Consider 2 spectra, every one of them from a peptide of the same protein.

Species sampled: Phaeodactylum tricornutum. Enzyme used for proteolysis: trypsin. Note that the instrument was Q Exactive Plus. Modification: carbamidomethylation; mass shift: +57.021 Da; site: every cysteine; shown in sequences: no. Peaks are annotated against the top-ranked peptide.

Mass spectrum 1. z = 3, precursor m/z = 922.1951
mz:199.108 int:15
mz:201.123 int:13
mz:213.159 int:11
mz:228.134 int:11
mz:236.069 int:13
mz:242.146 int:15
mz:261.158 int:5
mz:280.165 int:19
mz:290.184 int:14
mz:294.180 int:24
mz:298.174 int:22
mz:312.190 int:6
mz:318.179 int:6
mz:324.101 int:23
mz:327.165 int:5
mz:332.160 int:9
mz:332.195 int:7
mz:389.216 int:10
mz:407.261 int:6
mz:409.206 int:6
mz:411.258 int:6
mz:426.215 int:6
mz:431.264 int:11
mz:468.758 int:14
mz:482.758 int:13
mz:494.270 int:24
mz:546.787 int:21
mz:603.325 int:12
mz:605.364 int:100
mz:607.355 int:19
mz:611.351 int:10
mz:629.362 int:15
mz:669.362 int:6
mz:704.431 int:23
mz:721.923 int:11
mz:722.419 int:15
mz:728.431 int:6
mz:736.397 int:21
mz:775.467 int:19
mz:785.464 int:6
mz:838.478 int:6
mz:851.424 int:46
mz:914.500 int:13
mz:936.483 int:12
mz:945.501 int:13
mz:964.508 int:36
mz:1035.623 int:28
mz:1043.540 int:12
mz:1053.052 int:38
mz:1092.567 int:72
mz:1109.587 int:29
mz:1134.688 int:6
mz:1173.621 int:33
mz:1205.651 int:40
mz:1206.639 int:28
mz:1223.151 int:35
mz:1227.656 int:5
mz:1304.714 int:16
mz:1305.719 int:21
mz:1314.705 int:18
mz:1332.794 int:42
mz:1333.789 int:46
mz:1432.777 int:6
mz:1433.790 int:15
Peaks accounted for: 294.180 -> y2, 407.261 -> y3, 605.364 -> y5, 704.431 -> y6, 775.467 -> y7, 1035.623 -> y9, 1134.688 -> y10, 1332.794 -> y12, 494.270 -> b5, 607.355 -> b6, 736.397 -> b7, 851.424 -> b8, 426.215 -> b8++, 964.508 -> b9, 482.758 -> b9++, 1092.567 -> b10, 546.787 -> b10++, 1205.651 -> b11, 603.325 -> b11++, 1304.714 -> b12, 1432.777 -> b13, 721.923 -> y13-H2O++, 722.419 -> y13-NH3++, 199.108 -> int(PT), 201.123 -> int(TV), 213.159 -> int(LV), 228.134 -> int(VQ), 261.158 -> int(LF), 280.165 -> int(PTV-H2O), 298.174 -> int(PTV), 312.190 -> int(PTL), 318.179 -> int(FAV), 327.165 -> int(QPT), 332.195 -> int(LFA), 411.258 -> int(PTVL), 431.264 -> int(VLFA), 629.362 -> int(PTVLFA), 1305.719 -> b12 iso1, 1333.789 -> y12 iso1
Best match: GVSHILEDLQLVQPTVLFAVPTLFK
Confidence: 99%
Close rivals: none in contention

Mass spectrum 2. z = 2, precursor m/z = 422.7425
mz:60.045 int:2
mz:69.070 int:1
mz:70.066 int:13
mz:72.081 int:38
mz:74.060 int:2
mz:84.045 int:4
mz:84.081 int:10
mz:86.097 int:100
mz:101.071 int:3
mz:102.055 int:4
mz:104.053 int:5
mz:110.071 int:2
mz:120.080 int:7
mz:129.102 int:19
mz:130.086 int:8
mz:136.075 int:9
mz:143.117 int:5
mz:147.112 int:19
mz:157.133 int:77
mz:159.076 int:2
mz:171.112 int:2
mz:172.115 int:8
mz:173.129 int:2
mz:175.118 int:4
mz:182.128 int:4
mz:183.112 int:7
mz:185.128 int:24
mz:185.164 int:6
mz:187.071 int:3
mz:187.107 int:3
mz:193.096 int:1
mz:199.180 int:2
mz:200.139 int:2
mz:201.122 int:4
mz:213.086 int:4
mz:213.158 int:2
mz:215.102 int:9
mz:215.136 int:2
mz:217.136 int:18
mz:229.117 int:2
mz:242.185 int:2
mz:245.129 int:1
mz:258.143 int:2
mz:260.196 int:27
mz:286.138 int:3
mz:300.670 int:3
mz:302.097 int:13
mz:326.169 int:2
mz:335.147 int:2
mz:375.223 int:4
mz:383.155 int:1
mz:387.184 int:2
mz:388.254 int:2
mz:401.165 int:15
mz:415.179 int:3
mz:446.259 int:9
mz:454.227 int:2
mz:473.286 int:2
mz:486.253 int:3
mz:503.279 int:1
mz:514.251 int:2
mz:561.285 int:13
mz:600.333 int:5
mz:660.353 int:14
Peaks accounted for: 147.112 -> y1, 260.196 -> y2, 375.223 -> y3, 446.259 -> y4, 561.285 -> y5, 660.353 -> y6, 185.128 -> b2, 129.102 -> y1-H2O, 130.086 -> y1-NH3, 242.185 -> y2-H2O, 157.133 -> a2, 159.076 -> int(DA-CO), 185.164 -> int(LV-CO), 187.071 -> int(DA), 187.107 -> int(VD-CO), 201.122 -> int(DI-CO), 213.158 -> int(LV), 215.102 -> int(VD), 229.117 -> int(DI), 286.138 -> int(VDA), 302.097 -> int(DAD), 401.165 -> int(VDAD), 415.179 -> int(DADI), 72.081 -> imm(V), 84.081 -> imm(K-NH3), 86.097 -> imm(L/I)
Best match: ALVDADIK
Confidence: 99%
Close rivals: none in contention

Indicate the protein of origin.
Long-chain acyl-CoA synthetase 3 (U5TRJ3).

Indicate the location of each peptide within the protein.
GVSHILEDLQLVQPTVLFAVPTLFK (331-355), ALVDADIK (629-636).

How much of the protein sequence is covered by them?
The peptides include 33 of the 702 residues of the protein (5%).